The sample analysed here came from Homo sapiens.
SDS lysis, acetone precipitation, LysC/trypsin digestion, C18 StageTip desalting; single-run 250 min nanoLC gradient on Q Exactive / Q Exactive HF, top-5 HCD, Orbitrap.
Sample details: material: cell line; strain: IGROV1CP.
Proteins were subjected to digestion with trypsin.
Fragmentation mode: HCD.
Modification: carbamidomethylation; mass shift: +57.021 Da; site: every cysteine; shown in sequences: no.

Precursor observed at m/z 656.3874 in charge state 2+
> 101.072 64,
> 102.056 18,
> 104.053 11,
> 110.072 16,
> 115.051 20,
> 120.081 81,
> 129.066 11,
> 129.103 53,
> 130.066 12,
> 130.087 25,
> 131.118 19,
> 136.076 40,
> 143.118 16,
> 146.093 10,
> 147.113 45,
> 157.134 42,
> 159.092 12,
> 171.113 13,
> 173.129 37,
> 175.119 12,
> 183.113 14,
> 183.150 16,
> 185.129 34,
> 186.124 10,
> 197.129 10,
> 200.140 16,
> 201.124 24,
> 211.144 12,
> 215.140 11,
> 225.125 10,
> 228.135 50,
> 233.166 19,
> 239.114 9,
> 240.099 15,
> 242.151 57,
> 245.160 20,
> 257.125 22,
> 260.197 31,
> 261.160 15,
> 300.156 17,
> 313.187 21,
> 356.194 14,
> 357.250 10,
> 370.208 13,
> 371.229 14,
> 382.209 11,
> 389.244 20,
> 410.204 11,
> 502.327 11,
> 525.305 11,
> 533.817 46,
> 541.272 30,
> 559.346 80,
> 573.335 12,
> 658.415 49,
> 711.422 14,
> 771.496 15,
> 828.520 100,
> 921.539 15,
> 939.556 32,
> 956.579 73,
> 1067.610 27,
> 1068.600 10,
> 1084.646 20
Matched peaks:
- y1, 147.113
- y2, 260.197
- y3, 389.244
- y4, 502.327
- y5, 559.346
- y6, 658.415
- y7, 771.496
- y8, 828.520
- y9, 956.579
- y10, 1084.646
- b1, 115.051
- b2, 228.135
- b3, 356.194
- b5, 541.272
- y1-H2O, 129.103
- y1-NH3, 130.087
- y3-H2O, 371.229
- y9-NH3, 939.556
- y10-NH3, 1067.610
- y10-H2O++, 533.817
- a2, 200.140
- internal-GL-CO, 143.118
- internal-GL, 171.113
- internal-LQ, 242.151
- internal-QQ, 257.125
- internal-GLE, 300.156
- internal-LQQ, 370.208
- Q immonium, 101.072
- E immonium, 102.056
Putative peptide: [+43.0058]-ALQQGLVGLELK (0.99)
Modifications: carbamylation on the N-terminus | Formula: C58H102N16O18 | Precursor mass error: +3.4 ppm | Bond coverage: 11 of 11 | Species: Homo sapiens | Measured neutral mass: 1310.760 Da